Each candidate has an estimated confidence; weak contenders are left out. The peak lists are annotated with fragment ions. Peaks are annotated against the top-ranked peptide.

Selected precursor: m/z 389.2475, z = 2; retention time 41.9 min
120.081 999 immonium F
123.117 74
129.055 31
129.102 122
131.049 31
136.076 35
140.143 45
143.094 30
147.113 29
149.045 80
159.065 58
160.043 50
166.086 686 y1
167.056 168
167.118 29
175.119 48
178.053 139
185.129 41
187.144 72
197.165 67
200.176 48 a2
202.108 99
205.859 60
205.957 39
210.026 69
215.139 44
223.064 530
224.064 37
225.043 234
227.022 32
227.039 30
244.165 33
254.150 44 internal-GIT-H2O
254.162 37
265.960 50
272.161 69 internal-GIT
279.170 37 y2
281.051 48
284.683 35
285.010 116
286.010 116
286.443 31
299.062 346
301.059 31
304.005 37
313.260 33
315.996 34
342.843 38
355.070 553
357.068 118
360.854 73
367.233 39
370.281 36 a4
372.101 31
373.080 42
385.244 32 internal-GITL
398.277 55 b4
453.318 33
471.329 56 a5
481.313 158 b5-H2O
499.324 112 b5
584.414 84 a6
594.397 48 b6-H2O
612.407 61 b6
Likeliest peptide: KVGITLF - 0.80
Observed mass: 776.480 Da

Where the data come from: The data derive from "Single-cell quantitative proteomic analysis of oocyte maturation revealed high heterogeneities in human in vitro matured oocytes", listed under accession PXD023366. Sampled organism(s): Homo sapiens. Sample details: material: oocyte (single cell); time: germinal vesicle stage; treatment: none (immature). Protein cleavage by trypsin. Precursors were fragmented using HCD; instrument: Q Exactive HF.